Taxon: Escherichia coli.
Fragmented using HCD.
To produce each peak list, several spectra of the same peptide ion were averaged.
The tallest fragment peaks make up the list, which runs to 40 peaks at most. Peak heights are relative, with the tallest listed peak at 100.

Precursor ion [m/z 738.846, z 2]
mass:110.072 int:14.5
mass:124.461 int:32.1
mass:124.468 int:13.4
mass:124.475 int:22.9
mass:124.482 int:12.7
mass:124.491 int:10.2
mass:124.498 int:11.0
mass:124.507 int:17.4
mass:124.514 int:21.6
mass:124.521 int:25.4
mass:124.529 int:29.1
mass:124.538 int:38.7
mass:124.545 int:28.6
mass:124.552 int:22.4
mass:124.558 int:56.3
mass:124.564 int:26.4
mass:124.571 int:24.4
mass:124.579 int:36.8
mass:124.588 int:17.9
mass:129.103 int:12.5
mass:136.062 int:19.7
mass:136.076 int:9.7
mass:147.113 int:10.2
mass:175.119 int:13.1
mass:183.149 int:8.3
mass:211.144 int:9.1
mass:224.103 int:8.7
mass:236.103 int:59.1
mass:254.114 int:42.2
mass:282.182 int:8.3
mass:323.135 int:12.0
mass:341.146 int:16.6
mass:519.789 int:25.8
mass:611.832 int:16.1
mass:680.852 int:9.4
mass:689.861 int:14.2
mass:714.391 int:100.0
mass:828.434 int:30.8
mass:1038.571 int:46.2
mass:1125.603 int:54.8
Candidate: SS(+79.97)PSPLNPGTNVAR (moderate, 65%) / S(+79.97)SPSPLNPGTNVAR (very low, 25%)
The fragments leave the site open.
Source protein: Class B acid phosphatase (aphA, P0AE22) | Location: 26-39
Ion assignments under the best match: 714.391 = y7; 1125.603 = y11; 1038.571 = y10; 254.114 = b3-H3PO4; 828.434 = y8; 519.789 = y10^2; 341.146 = b4-H3PO4; 611.832 = y12^2; 689.861 = parent-H3PO4^2; 175.119 = y1